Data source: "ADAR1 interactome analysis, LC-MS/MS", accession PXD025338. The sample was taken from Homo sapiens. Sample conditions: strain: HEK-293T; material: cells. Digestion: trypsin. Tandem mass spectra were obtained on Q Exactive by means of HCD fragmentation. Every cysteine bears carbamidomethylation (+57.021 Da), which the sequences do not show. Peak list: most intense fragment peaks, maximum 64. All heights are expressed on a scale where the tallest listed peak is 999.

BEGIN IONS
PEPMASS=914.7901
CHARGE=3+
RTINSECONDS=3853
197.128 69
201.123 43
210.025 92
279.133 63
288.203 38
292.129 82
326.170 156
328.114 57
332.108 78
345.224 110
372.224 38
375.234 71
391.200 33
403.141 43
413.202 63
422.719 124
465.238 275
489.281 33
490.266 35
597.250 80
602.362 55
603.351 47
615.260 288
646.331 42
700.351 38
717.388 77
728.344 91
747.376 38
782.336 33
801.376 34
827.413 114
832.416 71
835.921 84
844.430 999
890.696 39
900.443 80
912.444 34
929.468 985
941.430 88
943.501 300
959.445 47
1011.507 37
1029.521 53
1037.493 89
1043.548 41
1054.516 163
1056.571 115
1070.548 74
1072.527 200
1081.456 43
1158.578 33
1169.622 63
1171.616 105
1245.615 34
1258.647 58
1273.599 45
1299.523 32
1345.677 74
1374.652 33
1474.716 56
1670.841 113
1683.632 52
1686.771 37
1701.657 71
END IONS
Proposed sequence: (+43.01)-TKVENGEGTIPVESSDIVPTWDGIR
Posterior probability: 65%
Could also be: TK(+43.01)VENGEGTIPVESSDIVPTWDGIR (15%)
From protein: Double-stranded RNA-specific adenosine deaminase (ADAR, P55265)
Protein positions: 1002-1026
Precursor neutral mass: 2741.348 Da
Interpreted peaks under the best match: 288.203 -> y2, 345.224 -> y3, 646.331 -> y5, 747.376 -> y6, 844.430 -> y7, 422.719 -> y7++, 943.501 -> y8, 1171.616 -> y10, 1258.647 -> y11, 1345.677 -> y12, 1474.716 -> y13, 1670.841 -> y15, 835.921 -> y15++, 372.224 -> b3, 801.376 -> b7, 959.445 -> b9, 1072.527 -> b10, 1686.771 -> b16, 900.443 -> b17++, 827.413 -> y7-NH3, 941.430 -> b9-H2O, 1054.516 -> b10-H2O, 197.128 -> internal PV, 326.170 -> internal PVE, 413.202 -> internal PVES, 615.260 -> internal PVESSD